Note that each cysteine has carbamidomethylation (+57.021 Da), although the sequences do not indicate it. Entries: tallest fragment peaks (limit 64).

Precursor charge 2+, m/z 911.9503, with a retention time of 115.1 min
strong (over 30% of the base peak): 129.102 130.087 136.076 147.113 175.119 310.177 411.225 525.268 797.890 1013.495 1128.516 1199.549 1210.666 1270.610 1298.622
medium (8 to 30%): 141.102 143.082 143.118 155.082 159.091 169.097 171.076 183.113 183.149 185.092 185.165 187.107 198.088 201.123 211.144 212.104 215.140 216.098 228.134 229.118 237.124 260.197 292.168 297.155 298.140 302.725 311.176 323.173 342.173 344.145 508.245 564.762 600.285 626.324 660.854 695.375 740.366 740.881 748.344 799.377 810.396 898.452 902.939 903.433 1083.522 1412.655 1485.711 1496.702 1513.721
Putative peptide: IDDVERAVDDAVNTYK [very high]
PTMs: none
Calculated monoisotopic mass: 1821.8745 Da
Precursor error: +6.3 ppm
Explained intensity: 68%
Protein match: T-complex protein 1 subunit theta (cct-8, Q9N358)
Residues: 385-400
Protein's organism: Caenorhabditis elegans
Observed mass: 1821.886 Da
Order not fixed by the main ion series: I1-D2, V4-E5, R6-V8
Fragment ions: 147.113 = y1; 310.177 = y2; 411.225 = y3; 525.268 = y4; 695.375 = y6; 810.396 = y7; 626.324 = y11 2+; 740.366 = y13 2+; 797.890 = y14 2+; 229.118 = b2; 344.145 = b3; 898.452 = b8; 1013.495 = b9; 1128.516 = b10; 564.762 = b10 2+; 1199.549 = b11; 600.285 = b11 2+; 1298.622 = b12; 1412.655 = b13; 1513.721 = b14; 129.102 = y1-H2O; 130.087 = y1-NH3; 292.168 = y2-H2O; 508.245 = y4-NH3; 1496.702 = b14-NH3; 748.344 = b14-H2O 2+; 201.123 = a2; 1485.711 = a14; 902.939 = precursor-H2O 2+; 903.433 = precursor-NH3 2+; 198.088 = int NT-H2O; 216.098 = int NT; 136.076 = immonium Y

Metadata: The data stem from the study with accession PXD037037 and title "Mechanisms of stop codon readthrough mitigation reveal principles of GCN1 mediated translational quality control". Organisms in this study: Caenorhabditis elegans and Homo sapiens. Enzyme used for proteolysis: trypsin. Acquisition: HCD on Q Exactive HF.